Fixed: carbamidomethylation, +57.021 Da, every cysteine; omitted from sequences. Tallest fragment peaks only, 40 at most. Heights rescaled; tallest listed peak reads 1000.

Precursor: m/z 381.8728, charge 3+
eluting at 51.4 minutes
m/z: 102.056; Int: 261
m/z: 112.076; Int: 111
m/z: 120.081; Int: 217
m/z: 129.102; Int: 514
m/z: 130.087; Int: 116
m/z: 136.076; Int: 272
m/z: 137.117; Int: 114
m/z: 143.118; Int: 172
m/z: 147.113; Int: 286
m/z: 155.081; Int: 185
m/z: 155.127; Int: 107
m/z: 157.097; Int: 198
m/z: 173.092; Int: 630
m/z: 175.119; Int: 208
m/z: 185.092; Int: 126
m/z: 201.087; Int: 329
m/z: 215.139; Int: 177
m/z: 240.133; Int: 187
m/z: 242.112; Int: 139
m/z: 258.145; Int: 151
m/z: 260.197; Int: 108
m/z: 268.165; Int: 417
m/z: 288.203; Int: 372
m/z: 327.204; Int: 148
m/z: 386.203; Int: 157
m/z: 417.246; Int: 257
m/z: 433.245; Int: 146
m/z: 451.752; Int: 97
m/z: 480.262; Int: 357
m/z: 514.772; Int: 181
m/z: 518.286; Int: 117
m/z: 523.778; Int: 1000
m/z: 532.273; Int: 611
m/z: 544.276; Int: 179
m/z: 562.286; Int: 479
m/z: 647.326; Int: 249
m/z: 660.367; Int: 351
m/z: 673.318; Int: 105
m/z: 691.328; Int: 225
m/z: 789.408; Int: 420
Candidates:
* PSGIEKDELR (near certain)
Modified residues: none | Elemental formula: C48H82N14O18 | Explained intensity: 48% | Source protein: Protein LRATD1 (LRATD1, Q96KN4) | Position in protein: 21-30 | Organism: Homo sapiens | Observed mass: 1142.597 Da
Assigned peaks:
  102.056 imm E
  157.097 a2
  175.119 y1
  185.092 b2
  240.133 EK-H2O internal
  242.112 b3
  258.145 EK internal
  288.203 y2
  386.203 y6-H2O++
  417.246 y3
  451.752 y7++
  480.262 y8++
  514.772 y9-H2O++
  523.778 y9++
  532.273 y4
  660.367 y5
  789.408 y6

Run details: This sample is of Homo sapiens origin. Fragmentation was carried out by HCD.